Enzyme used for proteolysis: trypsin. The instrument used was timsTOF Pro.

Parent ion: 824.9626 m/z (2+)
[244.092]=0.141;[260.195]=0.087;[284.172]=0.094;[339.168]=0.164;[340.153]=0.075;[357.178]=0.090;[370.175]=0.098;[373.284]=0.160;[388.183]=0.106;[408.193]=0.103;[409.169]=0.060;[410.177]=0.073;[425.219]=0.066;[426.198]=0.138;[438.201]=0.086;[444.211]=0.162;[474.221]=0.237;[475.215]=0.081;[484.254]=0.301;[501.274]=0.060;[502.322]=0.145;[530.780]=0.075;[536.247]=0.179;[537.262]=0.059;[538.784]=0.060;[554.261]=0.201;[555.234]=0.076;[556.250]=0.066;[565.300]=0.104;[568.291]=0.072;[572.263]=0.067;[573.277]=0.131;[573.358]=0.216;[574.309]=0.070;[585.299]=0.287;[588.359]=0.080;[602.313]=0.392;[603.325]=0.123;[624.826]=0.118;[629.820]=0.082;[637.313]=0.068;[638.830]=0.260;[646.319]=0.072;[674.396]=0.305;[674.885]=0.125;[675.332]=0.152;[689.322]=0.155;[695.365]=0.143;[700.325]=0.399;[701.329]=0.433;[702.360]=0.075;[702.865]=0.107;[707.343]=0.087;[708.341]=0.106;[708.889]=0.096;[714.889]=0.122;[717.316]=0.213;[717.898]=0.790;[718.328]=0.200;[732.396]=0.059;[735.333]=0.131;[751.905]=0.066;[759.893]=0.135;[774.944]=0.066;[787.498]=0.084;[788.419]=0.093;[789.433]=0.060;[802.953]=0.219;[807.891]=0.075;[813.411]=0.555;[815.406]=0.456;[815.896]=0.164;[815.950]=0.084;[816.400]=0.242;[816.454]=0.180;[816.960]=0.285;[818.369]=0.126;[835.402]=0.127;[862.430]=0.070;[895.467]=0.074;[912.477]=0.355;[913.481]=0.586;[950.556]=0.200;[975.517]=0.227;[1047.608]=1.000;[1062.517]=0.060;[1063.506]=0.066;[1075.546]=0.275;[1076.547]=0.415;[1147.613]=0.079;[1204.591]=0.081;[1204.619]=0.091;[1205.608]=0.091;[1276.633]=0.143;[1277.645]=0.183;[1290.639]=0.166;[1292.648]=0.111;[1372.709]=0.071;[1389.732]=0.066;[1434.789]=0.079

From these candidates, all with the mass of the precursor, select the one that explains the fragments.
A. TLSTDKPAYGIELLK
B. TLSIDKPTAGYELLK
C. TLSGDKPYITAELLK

Answer: C

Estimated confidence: 0.99
Interpreted peaks: {"y2": 260.195, "y3": 373.284, "y4": 502.322, "y5": 573.358, "y6": 674.396, "y7": 787.498, "y8": 950.556, "y9": 1047.608, "y10 2+": 588.359, "y13": 1434.789, "y13 2+": 717.898, "b5": 474.221, "b6": 602.313, "b8": 862.430, "b9": 975.517, "b10": 1076.547, "b10 2+": 538.784, "b11": 1147.613, "b11 2+": 574.309, "b12": 1276.633, "b12 2+": 638.830, "b13": 1389.732, "b13 2+": 695.365, "b14 2+": 751.905, "y13-H2O 2+": 708.889, "b6-NH3": 585.299, "b11-H2O 2+": 565.300, "b12-H2O 2+": 629.820, "b13-NH3": 1372.709, "prec-H2O 2+": 815.950, "prec-NH3 2+": 816.454, "int SGDK": 388.183, "int PYITAE": 675.332, "prec-NH3 2+ M+1": 816.960, "b12 M+1": 1277.645}
Likely co-fragmented peptide: ENLSQYVIDTAEHK, 2+, precursor 823.91. Ions: b2 244.092, y2 284.172, b3 357.178, b4 444.211, y4 484.254, y6 700.325, b6 735.333, y7 813.411, y8 912.477, b9 1062.517, y9 1075.546, y11 1290.639